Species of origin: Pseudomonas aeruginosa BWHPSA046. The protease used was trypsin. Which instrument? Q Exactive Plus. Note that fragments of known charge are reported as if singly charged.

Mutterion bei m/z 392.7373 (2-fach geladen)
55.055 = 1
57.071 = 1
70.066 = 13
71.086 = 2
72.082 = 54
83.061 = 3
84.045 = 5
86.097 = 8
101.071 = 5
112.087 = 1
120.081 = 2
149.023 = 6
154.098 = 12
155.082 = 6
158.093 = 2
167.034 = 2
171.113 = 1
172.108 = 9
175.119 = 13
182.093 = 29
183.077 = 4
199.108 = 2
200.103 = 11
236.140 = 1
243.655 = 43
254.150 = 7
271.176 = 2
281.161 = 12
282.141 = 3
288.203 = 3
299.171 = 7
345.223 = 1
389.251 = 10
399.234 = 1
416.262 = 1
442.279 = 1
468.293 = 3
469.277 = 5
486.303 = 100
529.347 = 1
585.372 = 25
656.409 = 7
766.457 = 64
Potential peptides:
  QAVPTLR: 0.99
Mods: none; Theoretical neutral mass: 783.4603 Da; Precursor mass error: -0.3 ppm; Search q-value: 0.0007; Taxon: Pseudomonas aeruginosa; Order not fixed by the main ion series: none
Interpreted peaks: 70.07 = immonium P, 72.08 = immonium V, 84.05 = immonium Q-NH3, 86.10 = immonium L/I, 101.07 = a1, 112.09 = immonium R-NH3, 158.09 = y1-NH3, 171.11 = internal AV, 172.11 = a2, 175.12 = y1, 182.09 = b2-H2O, 183.08 = b2-NH3, 199.11 = internal PT, 200.10 = b2, 243.66 = y4 2+, 271.18 = a3, 281.16 = b3-H2O, 282.14 = b3-NH3, 288.20 = y2, 299.17 = b3, 389.25 = y3, 468.29 = y4-H2O, 469.28 = y4-NH3, 486.30 = y4, 585.37 = y5, 656.41 = y6